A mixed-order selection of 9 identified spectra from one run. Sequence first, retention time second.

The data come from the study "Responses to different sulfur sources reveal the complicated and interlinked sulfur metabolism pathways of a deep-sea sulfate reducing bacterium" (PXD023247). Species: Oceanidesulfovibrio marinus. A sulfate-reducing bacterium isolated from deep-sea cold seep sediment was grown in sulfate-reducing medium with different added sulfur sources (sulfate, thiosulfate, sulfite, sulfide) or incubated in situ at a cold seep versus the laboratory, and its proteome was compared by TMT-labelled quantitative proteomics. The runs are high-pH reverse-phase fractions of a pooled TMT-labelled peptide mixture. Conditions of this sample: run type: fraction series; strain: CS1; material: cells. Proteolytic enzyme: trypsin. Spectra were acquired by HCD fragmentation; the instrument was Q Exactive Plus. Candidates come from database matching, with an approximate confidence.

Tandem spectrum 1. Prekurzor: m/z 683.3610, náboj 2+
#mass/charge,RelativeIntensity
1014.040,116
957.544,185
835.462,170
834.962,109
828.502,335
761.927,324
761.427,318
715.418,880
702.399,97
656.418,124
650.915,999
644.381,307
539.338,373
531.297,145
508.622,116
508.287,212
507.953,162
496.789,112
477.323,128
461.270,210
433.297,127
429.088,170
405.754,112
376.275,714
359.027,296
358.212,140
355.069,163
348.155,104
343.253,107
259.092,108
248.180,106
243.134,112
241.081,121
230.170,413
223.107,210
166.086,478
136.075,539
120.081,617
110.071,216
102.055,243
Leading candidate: (tmt)-TEALAIEEGGF (confidence 99%)
Fragment ions: b5 715.418; imm F 120.081; y1 166.086; intact tag 230.170; b6 828.502; b4 644.381; imm E 102.055; y2 223.107; b7 957.544; b3 531.297
Eluted at 45.2 min

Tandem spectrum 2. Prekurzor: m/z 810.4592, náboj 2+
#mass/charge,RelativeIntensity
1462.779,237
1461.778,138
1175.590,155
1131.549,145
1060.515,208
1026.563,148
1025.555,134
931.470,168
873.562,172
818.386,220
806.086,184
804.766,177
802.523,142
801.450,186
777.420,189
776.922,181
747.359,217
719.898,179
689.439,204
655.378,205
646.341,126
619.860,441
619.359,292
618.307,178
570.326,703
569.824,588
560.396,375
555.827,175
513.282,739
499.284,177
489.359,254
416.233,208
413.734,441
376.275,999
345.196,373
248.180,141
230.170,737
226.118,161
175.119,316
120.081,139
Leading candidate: (tmt)-DAW(ox)EALEALK(tmt) (confidence 90%)
Fragment ions: y1 376.275; intact tag 230.170; y3 560.396; b1 345.196; y2 489.359; b5 818.386; b2 416.233; b7 1060.515; y4 689.439; prec-18^2 801.450; b3 618.307; y6 873.562; b6 931.470; b8 1131.549; y5 802.523
Eluted at 51.1 min

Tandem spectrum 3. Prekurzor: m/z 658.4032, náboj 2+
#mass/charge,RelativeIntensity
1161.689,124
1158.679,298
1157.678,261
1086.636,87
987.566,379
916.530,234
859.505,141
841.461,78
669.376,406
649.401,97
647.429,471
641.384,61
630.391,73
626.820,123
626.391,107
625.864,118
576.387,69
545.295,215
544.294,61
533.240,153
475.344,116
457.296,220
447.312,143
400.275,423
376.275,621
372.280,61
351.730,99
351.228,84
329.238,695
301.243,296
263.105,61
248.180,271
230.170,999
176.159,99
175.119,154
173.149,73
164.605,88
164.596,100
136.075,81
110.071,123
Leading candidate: (tmt)-VAGPDATVK(tmt) (confidence 99%)
Fragment ions: intact tag 230.170; b1 329.238; y1 376.275; y4 647.429; b2 400.275; b5 669.376; y8 987.566; a1 301.243; y7 916.530; b3 457.296; y6 859.505; y2 475.344; prec-18^2 649.401; b7 841.461; y3 576.387; a2 372.280; a5 641.384
Eluted at 23.1 min

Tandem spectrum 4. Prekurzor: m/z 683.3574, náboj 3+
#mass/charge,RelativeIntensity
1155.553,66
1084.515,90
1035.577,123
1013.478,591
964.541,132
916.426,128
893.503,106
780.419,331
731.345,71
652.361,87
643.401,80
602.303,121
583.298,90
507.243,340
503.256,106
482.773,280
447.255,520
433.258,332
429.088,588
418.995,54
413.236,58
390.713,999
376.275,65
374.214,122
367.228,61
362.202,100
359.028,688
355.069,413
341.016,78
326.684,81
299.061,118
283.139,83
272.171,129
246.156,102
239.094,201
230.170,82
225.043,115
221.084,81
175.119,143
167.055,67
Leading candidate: (tmt)-HLGDAGLAAPGQESGWPR (confidence 99%)
Fragment ions: b6^2 390.713; y9 1013.478; b7^2 447.255; y9^2 507.243; b6 780.419; b8^2 482.773; y1 175.119; b8 964.541; y2 272.171; y8 916.426; b9 1035.577; y5 602.303; b7 893.503; b5^2 362.202; y10 1084.515; b4 652.361; int(PGQ) 283.139; intact tag 230.170; b4^2 326.684; y6 731.345; y11 1155.553; b1 367.228
Eluted at 30.5 min

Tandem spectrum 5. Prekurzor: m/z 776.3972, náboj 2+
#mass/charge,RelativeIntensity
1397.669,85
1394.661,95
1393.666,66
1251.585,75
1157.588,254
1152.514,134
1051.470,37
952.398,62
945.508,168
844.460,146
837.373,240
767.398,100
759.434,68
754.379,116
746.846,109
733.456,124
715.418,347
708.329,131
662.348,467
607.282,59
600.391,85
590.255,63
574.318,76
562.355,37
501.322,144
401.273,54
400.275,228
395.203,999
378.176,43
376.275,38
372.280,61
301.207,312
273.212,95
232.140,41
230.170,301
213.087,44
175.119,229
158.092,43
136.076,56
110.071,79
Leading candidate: (tmt)-AVTVDETPDYGR (confidence 99%)
Fragment ions: y3 395.203; b5 715.418; b1 301.207; intact tag 230.170; b9 1157.588; y7 837.373; y1 175.119; b2 400.275; b7 945.508; b6 844.460; b3 501.322; y10 1152.514; y6 708.329; a1 273.212; b4 600.391; y11 1251.585; y5-17 590.255; y8 952.398; a2 372.280; y5 607.282; imm Y 136.076; int(PD) 213.087; y3-17 378.176; y1-17 158.092; y2 232.140; y9 1051.470
Eluted at 22.9 min

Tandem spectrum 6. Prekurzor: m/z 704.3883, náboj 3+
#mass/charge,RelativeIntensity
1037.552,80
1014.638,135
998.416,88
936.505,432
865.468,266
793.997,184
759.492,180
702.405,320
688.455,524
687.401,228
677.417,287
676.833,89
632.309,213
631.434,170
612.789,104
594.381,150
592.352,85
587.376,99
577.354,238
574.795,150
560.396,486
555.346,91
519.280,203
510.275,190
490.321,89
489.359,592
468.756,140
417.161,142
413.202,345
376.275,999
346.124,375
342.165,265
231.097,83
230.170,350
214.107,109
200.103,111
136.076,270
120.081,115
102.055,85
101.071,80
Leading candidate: (tmt)-MLLDYATEDAAGAALK(tmt) (confidence 99%)
Fragment ions: y1 376.275; y2 489.359; y5 688.455; y3 560.396; b6 936.505; int(TED) 346.124; intact tag 230.170; b4 702.405; imm Y 136.076; b5 865.468; y6 759.492; y4 631.434; int(ATED) 417.161; int(AAG) 200.103; b3 587.376; imm E 102.055; int(TE) 231.097; b7 1037.552
Eluted at 51.3 min

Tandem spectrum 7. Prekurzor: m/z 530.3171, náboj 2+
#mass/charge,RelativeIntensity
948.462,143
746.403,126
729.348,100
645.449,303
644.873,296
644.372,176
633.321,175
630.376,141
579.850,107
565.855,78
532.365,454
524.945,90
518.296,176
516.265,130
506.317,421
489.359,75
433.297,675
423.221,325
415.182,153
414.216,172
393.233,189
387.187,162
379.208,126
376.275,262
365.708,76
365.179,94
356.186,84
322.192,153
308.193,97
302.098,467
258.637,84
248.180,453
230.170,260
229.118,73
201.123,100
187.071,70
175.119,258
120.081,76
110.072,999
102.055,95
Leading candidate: ADDILVGK(tmt) (confidence 99%)
Fragment ions: y2 433.297; b3 302.098; y3 532.365; y4 645.449; y1 376.275; intact tag 230.170; a4 387.187; b4 415.182; b2 187.071
Eluted at 27.0 min

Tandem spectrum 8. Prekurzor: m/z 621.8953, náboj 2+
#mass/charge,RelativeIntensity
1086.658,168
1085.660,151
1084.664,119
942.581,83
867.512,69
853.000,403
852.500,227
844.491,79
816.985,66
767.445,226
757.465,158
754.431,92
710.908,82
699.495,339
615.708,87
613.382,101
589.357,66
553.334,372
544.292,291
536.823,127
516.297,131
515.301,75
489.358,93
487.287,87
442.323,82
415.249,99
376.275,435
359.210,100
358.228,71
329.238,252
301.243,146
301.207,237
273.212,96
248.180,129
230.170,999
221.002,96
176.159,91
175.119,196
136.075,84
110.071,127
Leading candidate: (tmt)-ANQ(deam)PILK(tmt) (confidence 90%); or (tmt)-AN(deam)QPILK(tmt) (confidence 5%)
Fragment ions, assuming the first: intact tag 230.170; y1 376.275; y4 699.495; b3 544.292; b1 301.207; a3 516.297; prec-17^2 613.382; b2 415.249; a1 273.212; y2 489.358; b5 754.431; y6 942.581; b6 867.512
Eluted at 28.5 min

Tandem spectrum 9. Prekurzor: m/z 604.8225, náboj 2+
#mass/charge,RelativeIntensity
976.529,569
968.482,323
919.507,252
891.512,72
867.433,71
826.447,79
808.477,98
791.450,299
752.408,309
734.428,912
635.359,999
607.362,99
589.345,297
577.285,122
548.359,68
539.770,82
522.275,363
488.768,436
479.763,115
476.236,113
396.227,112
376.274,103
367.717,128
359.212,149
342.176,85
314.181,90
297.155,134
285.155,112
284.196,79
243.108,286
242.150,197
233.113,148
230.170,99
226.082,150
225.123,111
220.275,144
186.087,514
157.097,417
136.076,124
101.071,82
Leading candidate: (tmt)-EYLVGQGVD (confidence 99%)
Fragment ions: b3 635.359; b4 734.428; b7 976.529; int(GQ) 186.087; int(VG) 157.097; b2 522.275; b5 791.450; int(GQG) 243.108; b6 919.507; b1 359.212; y2 233.113; imm Y 136.076; int(VGQ) 285.155; intact tag 230.170; a3 607.362; int(VGQG) 342.176; imm Q 101.071; a6 891.512
Eluted at 32.9 min